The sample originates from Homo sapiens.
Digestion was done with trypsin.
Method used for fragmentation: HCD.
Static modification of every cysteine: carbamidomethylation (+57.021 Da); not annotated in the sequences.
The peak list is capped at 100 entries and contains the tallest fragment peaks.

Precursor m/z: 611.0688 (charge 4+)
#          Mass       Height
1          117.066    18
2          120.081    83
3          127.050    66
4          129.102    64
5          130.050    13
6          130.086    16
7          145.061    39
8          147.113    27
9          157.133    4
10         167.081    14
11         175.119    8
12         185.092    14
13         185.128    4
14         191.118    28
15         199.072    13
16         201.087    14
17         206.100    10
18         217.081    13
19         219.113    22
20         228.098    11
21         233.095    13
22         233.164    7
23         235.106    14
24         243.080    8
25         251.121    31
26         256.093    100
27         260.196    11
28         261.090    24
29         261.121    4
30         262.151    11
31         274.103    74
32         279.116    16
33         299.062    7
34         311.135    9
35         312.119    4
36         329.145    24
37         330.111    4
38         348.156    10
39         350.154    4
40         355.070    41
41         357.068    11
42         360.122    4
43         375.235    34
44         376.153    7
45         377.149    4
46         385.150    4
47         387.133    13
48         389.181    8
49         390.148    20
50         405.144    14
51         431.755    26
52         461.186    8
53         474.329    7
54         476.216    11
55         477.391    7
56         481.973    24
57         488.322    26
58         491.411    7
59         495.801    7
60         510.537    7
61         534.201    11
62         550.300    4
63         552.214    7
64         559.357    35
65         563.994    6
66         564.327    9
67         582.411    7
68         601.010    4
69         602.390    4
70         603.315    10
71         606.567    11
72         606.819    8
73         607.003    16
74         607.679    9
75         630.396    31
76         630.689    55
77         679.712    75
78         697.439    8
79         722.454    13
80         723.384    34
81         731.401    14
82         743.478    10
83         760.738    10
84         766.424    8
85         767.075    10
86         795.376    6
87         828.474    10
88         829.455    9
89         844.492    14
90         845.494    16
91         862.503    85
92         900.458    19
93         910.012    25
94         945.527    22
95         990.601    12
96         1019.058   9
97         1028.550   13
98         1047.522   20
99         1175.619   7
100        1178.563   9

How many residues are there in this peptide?
Number of residues: 21.

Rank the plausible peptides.
GSEMFAEMDLRAIKPYQTLIK (prob. 0.99)

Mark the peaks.
147.113 y1; 260.196 y2; 474.329 y4; 602.390 y5; 862.503 y7; 431.755 y7++; 990.601 y8; 495.801 y8++; 722.454 y12++; 481.973 y12+++; 845.494 y14++; 563.994 y14+++; 910.012 y15++; 607.003 y15+++; 945.527 y16++; 630.689 y16+++; 1019.058 y17++; 679.712 y17+++; 723.384 y18+++; 145.061 b2; 274.103 b3; 405.144 b4; 552.214 b5; 129.102 y1-H2O; 130.086 y1-NH3; 844.492 y7-H2O; 127.050 b2-H2O; 256.093 b3-H2O; 387.133 b4-H2O; 534.201 b5-H2O; 117.066 a2; 377.149 a4; 606.567 precursor-H2O++++; 606.819 precursor-NH3++++; 157.133 internal-AI-CO; 185.128 internal-AI; 191.118 internal-FA-CO; 199.072 internal-SE-H2O; 201.087 internal-AE; 217.081 internal-SE; 219.113 internal-FA; 233.095 internal-EM-CO; 243.080 internal-EM-H2O; 251.121 internal-MF-CO; 261.090 internal-EM; 261.121 internal-PY; 279.116 internal-MF; 348.156 internal-FAE; 350.154 internal-MFA; 389.181 internal-PYQ; 603.315 internal-PYQTL; 120.081 F immonium; 564.327 y14+++ 13C

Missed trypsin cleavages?
Uncut after R11; total 1.

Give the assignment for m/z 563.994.
Peak m/z 563.994 -> y14+++: the last 14 residues (MDLRAIKPYQTLIK), charge 3+.

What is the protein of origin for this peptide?
Lysozyme g-like protein 2 (LYG2, Q86SG7), residues 65 to 85.